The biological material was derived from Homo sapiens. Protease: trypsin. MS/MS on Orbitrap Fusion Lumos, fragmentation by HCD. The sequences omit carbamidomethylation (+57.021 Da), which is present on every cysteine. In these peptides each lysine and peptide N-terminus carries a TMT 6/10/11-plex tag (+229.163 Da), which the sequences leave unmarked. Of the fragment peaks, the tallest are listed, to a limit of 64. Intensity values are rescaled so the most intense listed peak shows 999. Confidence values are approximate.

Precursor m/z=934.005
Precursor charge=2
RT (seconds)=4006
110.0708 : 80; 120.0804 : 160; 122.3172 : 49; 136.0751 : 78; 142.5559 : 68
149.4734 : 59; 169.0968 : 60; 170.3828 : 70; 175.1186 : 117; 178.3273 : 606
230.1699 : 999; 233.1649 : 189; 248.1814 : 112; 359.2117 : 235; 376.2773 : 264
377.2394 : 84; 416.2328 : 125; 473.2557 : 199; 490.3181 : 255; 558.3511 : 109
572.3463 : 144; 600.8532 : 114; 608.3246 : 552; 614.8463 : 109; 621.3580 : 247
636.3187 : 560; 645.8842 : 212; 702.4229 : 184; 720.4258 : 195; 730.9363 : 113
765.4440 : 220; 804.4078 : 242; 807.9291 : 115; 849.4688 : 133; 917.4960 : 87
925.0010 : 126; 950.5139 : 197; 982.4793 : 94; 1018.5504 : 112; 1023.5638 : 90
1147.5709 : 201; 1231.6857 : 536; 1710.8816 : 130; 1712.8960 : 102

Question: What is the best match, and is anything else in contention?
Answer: {"EGGYPALTEVMNK": 0.99}

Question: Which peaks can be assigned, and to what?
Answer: 136.0751 = imm. Y | 169.0968 = PA internal | 230.1699 = tag ion | 359.2117 = b(1) | 376.2773 = y(1) | 416.2328 = b(2) | 473.2557 = b(3) | 490.3181 = y(2) | 608.3246 = a(4) | 621.3580 = y(3) | 636.3187 = b(4) | 720.4258 = y(4) | 804.4078 = b(6) | 849.4688 = y(5) | 917.4960 = b(7) | 925.0010 = parent-H2O++ | 950.5139 = y(6) | 1147.5709 = b(9) | 1231.6857 = y(9)

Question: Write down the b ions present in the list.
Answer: b1, b2, b3, b4, b6, b7 and b9.

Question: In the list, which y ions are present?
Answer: y1, y2, y3, y4, y5, y6 and y9.